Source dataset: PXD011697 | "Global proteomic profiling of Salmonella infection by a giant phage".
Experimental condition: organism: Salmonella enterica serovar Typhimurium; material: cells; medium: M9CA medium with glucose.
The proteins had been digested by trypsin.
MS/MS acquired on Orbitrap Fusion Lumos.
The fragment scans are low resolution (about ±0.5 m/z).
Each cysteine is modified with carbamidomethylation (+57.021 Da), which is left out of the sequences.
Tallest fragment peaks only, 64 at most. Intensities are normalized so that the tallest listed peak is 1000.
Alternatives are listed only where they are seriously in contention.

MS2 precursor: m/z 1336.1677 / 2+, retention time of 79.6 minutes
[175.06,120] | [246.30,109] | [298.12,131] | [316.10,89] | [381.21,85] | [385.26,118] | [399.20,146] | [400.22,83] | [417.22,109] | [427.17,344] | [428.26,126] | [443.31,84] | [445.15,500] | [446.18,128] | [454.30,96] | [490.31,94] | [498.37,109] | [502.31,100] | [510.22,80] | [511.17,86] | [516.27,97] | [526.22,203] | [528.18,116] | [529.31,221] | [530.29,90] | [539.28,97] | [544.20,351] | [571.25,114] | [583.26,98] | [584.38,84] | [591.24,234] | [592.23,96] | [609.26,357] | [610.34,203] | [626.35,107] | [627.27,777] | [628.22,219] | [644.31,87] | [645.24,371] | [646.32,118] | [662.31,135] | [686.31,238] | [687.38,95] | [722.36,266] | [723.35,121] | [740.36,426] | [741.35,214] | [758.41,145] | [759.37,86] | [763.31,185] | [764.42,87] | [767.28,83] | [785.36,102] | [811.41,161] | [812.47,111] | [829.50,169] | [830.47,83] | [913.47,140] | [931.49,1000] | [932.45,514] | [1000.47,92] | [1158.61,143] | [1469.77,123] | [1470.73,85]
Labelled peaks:
* 246.30 = y(2)
* 490.31 = y(4)
* 591.24 = y(5)
* 662.31 = y(6)
* 763.31 = y(7)
* 931.49 = y(9)
* 1158.61 = y(12)
* 1469.77 = y(15)
* 316.10 = b(3)
* 445.15 = b(4)
* 544.20 = b(5)
* 645.24 = b(6)
* 758.41 = b(7)
* 644.31 = y(6)-18
* 913.47 = y(9)-18
* 298.12 = b(3)-18
* 427.17 = b(4)-18
* 526.22 = b(5)-18
* 627.27 = b(6)-18
* 740.36 = b(7)-18
* 811.41 = b(8)-18
* 417.22 = a(4)
* 516.27 = a(5)
* 829.50 = b(8) or y(17)^2
* 428.26 = b(4)-18 isotope
* 446.18 = b(4) isotope
* 592.23 = y(5) isotope
* 646.32 = b(6) isotope
* 759.37 = b(7) isotope
* 764.42 = y(7) isotope
* 932.45 = y(9) isotope
* 1470.73 = y(15) isotope
Leading candidate: (+43.01)-TNGEVTLAGGATSPLTGGLPATATEDVK
Estimated confidence: probable
Mods: carbamylation on the N-terminus
Formula: C112H187N31O44
Explained intensity: 64%
Cleavages seen: 13 of 27
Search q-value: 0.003
Order taken from the database: T1-G3, A8-S13, P14-T16, G17-L19, P20-A21, E25-D26, V27-K28